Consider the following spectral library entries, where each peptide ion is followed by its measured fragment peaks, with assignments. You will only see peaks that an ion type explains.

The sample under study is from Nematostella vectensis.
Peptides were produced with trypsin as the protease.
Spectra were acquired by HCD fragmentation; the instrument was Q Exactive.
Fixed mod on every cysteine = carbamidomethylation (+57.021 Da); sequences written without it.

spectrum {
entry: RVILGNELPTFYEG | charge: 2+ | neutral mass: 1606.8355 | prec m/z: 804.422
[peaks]
120.081 = 60 (imm F)
136.076 = 98 (imm Y)
171.113 = 11 (internal LG)
181.097 = 31 (internal PT-H2O)
187.071 = 39 (y2-H2O)
199.108 = 17 (internal PT)
205.082 = 8 (y2)
265.118 = 17 (internal YE-CO)
283.144 = 15 (internal FY-CO)
293.113 = 28 (internal YE)
311.138 = 11 (internal FY)
328.164 = 16 (internal PTF-H2O)
346.175 = 24 (internal PTF)
368.145 = 12 (y3)
369.261 = 6 (b3)
391.728 = 6 (b7²⁺)
448.272 = 5 (b8²⁺)
482.344 = 5 (b4)
509.239 = 7 (internal PTFY)
638.278 = 12 (internal PTFYE)
713.312 = 22 (y6)
754.456 = 6 (a7)
782.451 = 54 (b7)
867.539 = 16 (a8)
895.534 = 100 (b8)
1075.626 = 19 (b10-H2O)
1093.637 = 21 (b10)
1212.706 = 14 (a11)
1240.702 = 33 (b11)
1375.767 = 7 (a12)
1403.770 = 8 (b12)
}
Conf.: secure